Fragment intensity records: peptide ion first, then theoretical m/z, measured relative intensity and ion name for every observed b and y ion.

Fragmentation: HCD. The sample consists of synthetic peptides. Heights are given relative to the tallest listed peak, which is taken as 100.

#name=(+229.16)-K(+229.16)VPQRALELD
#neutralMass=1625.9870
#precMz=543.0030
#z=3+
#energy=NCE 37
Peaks
134.045;22 y_1
247.129;29 y_2
294.218;71 b_1^2
343.752;80 b_2^2
456.308;20 b_4^2
534.358;14 b_5^2
569.877;14 b_6^2
587.428;14 b_1
626.419;14 b_7^2
686.497;10 b_2
690.940;100 b_8^2
716.394;6 y_6
747.482;4 b_9^2
941.505;49 y_8
1040.573;16 y_9

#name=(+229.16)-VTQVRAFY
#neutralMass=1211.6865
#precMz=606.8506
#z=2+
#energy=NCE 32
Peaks
182.081;25 y_1
329.150;25 y_2
329.239;45 b_1
407.261;72 b_5^2
430.286;17 b_2
442.779;20 b_6^2
516.314;51 b_7^2
556.288;7 y_4
558.345;75 b_3
655.356;11 y_5
657.413;39 b_4
783.415;19 y_6
884.462;100 y_7

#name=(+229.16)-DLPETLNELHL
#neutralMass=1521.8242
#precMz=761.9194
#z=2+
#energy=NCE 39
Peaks
269.161;100 y_2
345.197;79 b_1
382.245;7 y_3
458.281;73 b_2
555.334;4 b_3
684.377;45 b_4
696.372;3 b_10^2
785.424;55 b_5
898.508;24 b_6
1012.551;25 b_7
1141.594;43 b_8
1254.678;10 b_9

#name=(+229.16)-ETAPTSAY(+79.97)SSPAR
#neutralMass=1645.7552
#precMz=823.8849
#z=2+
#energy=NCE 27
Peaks
175.119;30 y_1
343.209;23 y_3
359.213;52 b_1
430.241;6 y_4
460.260;39 b_2
531.298;100 b_3
729.398;17 b_5
760.303;8 y_6
831.340;11 y_7
887.467;8 b_7
918.372;17 y_8
1116.472;71 y_10
1130.497;9 b_8
1187.509;20 y_11
1288.557;31 y_12
1304.561;15 b_10
1472.651;18 b_12

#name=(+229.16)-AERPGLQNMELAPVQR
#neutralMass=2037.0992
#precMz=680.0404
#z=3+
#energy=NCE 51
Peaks
175.119;100 y_1
250.153;7 y_4^2
293.679;5 b_3^2
301.207;37 b_1
303.178;16 y_2
342.214;6 y_6^2
370.716;5 b_5^2
402.246;25 y_3
427.258;7 b_6^2
430.250;41 b_2
491.288;23 b_7^2
499.299;37 y_4
548.309;72 b_8^2
570.336;39 y_5
586.351;7 b_3
613.829;21 b_9^2
678.359;45 y_12^2
683.420;20 y_6
734.893;5 b_11^2
740.425;3 b_5
812.462;8 y_7
853.509;5 b_6
943.503;6 y_8
981.568;4 b_7
1057.546;4 y_9
1095.611;7 b_8
1185.604;2 y_10
1226.651;2 b_9
1355.694;7 b_10
1452.763;2 y_13

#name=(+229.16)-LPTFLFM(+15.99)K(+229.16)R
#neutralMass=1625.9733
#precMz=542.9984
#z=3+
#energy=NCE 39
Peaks
175.119;39 y_1
266.692;14 y_2^2
343.254;100 b_1
440.307;1 b_2
470.286;1 y_5^2
532.377;1 y_2
541.355;25 b_3
543.820;2 y_6^2
642.870;23 y_8^2
688.423;34 b_4
726.938;2 b_8^2
801.507;16 b_5
948.576;2 b_6

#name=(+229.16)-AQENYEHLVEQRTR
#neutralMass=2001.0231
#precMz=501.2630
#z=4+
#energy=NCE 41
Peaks
175.119;20 y_1
276.167;10 y_2
280.667;28 y_4^2
301.207;50 b_1
345.188;5 y_5^2
346.865;10 y_8^3
394.722;22 y_6^2
429.266;66 b_2
432.268;2 y_3
451.264;50 y_7^2
519.794;55 y_8^2
551.262;5 b_7^2
558.308;60 b_3
560.326;9 y_4
584.315;21 y_9^2
657.338;2 b_9^2
665.847;10 y_10^2
672.351;100 b_4
689.369;8 y_5
722.868;4 y_11^2
787.390;1 y_12^2
788.437;14 y_6
835.415;14 b_5
901.521;8 y_7
964.457;14 b_6

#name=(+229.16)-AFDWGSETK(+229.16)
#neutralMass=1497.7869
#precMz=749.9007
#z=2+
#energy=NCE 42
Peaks
301.207;63 b_1
376.276;29 y_1
448.276;22 b_2
477.323;29 y_2
563.303;100 b_3
606.366;8 y_3
693.398;8 y_4
749.382;8 b_4
750.419;25 y_5
806.403;8 b_5
893.435;6 b_6
936.499;15 y_6
1022.478;4 b_7
1051.526;4 y_7
1123.526;1 b_8
1198.594;3 y_8

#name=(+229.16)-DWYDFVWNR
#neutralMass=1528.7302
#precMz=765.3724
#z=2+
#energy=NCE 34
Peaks
175.119;50 y_1
289.162;10 y_2
345.197;79 b_1
475.241;13 y_3
531.276;19 b_2
574.310;6 y_4
694.340;11 b_3
721.378;100 y_5
809.367;93 b_4
836.405;10 y_6
956.435;29 b_5
999.468;10 y_7
1055.504;32 b_6
1185.548;23 y_8
1241.583;4 b_7
1355.626;5 b_8

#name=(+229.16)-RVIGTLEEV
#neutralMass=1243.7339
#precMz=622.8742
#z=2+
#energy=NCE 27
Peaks
118.086;3 y_1
247.129;4 y_2
376.171;2 y_3
378.750;3 b_5^2
386.271;2 b_1
435.292;6 b_6^2
499.813;45 b_7^2
564.335;100 b_8^2
598.424;5 b_3
756.493;2 b_5
869.577;6 b_6
998.620;11 b_7
1127.662;3 b_8

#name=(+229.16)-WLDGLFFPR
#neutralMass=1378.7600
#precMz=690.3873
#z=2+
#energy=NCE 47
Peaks
175.119;69 y_1
272.172;92 y_2
416.250;78 b_1
419.240;20 y_3
529.334;24 b_2
566.309;12 y_4
644.361;61 b_3
679.393;2 y_5
701.382;100 b_4
736.414;92 y_6
814.466;45 b_5
851.441;6 y_7
961.534;8 b_6
964.525;6 y_8

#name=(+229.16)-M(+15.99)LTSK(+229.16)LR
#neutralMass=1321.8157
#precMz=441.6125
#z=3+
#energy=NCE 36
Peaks
175.119;100 y_1
288.203;5 y_2
323.234;11 y_3^2
366.750;88 y_4^2
377.206;10 b_1
417.274;24 y_5^2
473.816;36 y_6^2
490.290;4 b_2
518.317;19 b_5^2
574.859;6 b_6^2
732.493;2 y_4
833.541;5 y_5

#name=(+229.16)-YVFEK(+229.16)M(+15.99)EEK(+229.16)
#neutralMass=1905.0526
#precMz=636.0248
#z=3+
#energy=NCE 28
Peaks
376.276;59 y_1
393.234;70 b_1
492.302;52 b_2
505.318;41 y_2
563.339;59 b_5^2
569.831;100 y_5^2
634.361;63 y_3
639.370;26 b_3
701.378;44 b_7^2
707.886;70 y_7^2
757.420;85 y_8^2
765.899;63 b_8^2
768.413;44 b_4

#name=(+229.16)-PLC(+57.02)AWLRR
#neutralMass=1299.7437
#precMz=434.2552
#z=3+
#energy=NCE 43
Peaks
175.119;100 y_1
222.656;3 y_3^2
315.695;4 y_4^2
327.223;10 b_1
331.220;4 y_2
351.214;4 y_5^2
431.229;5 y_6^2
440.307;62 b_2
444.304;4 y_3
487.771;5 y_7^2
563.823;3 b_7^2
600.338;28 b_3
630.383;3 y_4
671.375;12 b_4
701.421;2 y_5
857.454;2 b_5
861.451;2 y_6
970.538;2 b_6